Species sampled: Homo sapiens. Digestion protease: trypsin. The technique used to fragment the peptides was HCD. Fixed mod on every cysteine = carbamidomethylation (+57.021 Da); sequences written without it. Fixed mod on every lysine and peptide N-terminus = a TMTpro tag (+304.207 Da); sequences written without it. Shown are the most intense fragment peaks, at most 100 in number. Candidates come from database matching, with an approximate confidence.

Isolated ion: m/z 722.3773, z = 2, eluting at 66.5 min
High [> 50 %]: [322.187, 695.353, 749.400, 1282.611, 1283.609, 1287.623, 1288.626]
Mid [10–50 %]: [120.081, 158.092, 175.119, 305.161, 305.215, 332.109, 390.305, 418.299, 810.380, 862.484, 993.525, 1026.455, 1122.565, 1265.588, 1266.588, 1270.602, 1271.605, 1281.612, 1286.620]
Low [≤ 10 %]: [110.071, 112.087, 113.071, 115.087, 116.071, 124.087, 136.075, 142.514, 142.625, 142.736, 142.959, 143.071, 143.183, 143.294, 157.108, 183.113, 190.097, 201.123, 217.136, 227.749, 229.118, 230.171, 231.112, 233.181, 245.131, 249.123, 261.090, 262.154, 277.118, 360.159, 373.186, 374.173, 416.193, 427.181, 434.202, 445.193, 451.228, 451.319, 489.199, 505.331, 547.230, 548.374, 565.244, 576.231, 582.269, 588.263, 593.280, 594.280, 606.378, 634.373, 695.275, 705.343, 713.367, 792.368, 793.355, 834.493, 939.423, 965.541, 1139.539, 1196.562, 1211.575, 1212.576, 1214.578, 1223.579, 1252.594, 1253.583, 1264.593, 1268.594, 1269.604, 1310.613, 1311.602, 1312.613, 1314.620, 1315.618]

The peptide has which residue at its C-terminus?
Arginine [R].

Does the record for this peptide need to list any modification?
No reportable modification.

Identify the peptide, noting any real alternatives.
1. LSEDLMEFR (very strong)

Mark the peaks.
y1: 175.119
y2: 322.187
y3: 451.228
y4: 582.269
y5: 695.353
y6: 810.380
y7: 939.423
y8: 1026.455
b1: 418.299
b2: 505.331
b3: 634.373
b4: 749.400
b5: 862.484
b6: 993.525
b7: 1122.565
y1-H2O: 157.108
y1-NH3: 158.092
y2-NH3: 305.161
y3-NH3: 434.202
y4-NH3: 565.244
y6-H2O: 792.368
y6-NH3: 793.355
a1: 390.305
a3: 606.378
a5: 834.493
p-H2O++: 713.367
internal DL-CO: 201.123
internal LM-CO: 217.136
internal DL: 229.118
internal LM: 245.131
internal EF-CO: 249.123
internal ME: 261.090
internal EF: 277.118
internal SED: 332.109
internal DLM: 360.159
internal LME: 374.173
internal SEDL: 445.193
internal EDLM: 489.199
R-NH3 immonium: 112.087
F immonium: 120.081
intact tag: 305.215

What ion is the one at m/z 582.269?
The peak at m/z 582.269 is y4: the last 4 residues (MEFR), charge 1+.

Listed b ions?
b1, b2, b3, b4, b5, b6 and b7.